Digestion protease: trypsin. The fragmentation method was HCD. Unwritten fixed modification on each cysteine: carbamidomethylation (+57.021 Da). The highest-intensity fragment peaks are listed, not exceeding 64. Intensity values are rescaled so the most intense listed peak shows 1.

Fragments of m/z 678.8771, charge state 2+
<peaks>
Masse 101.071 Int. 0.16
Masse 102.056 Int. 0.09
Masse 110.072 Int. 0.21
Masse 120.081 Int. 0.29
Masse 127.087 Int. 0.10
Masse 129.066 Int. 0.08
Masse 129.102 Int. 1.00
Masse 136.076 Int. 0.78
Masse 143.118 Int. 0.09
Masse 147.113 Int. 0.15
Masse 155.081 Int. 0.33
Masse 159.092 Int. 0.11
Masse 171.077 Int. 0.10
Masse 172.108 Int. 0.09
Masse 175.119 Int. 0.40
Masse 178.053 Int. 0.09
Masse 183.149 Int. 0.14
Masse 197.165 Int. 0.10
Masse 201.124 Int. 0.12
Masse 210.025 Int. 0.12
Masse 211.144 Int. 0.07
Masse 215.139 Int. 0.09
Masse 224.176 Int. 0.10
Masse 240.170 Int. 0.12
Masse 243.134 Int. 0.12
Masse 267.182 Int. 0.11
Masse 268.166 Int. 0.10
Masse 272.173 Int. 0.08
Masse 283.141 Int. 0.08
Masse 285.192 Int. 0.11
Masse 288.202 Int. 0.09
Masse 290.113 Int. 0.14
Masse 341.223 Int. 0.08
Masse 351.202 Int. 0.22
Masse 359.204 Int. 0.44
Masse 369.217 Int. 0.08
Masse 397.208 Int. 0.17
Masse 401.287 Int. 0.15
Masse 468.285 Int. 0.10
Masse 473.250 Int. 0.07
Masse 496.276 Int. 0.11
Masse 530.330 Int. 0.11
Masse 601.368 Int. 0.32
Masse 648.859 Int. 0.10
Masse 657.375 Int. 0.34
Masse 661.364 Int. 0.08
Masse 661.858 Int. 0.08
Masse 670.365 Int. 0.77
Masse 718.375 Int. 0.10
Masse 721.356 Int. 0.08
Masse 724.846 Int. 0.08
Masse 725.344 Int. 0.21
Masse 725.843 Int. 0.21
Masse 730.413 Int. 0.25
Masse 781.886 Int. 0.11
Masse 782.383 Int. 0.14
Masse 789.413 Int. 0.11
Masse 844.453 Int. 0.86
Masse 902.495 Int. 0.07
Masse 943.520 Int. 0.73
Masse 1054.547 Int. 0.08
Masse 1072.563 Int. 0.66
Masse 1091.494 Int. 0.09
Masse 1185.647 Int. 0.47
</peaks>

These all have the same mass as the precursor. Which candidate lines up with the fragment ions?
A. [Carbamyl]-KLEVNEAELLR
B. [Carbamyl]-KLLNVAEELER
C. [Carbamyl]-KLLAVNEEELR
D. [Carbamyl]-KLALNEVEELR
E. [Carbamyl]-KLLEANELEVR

A fits best. Totals of matched b and y ions: 12 for A, 5 for B, 6 for C, 6 for D and 5 for E.

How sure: confident, 99%
Peaks accounted for: 175.119 y1; 288.202 y2; 401.287 y3; 530.330 y4; 601.368 y5; 730.413 y6; 844.453 y7; 943.520 y8; 1072.563 y9; 1185.647 y10; 172.108 b1; 285.192 b2; 1054.547 y9-H2O; 267.182 b2-H2O; 268.166 b2-NH3; 397.208 b3-NH3; 496.276 b4-NH3; 670.365 precursor-NH3++; 215.139 internal LE-CO; 243.134 internal LE; 102.056 imm(E)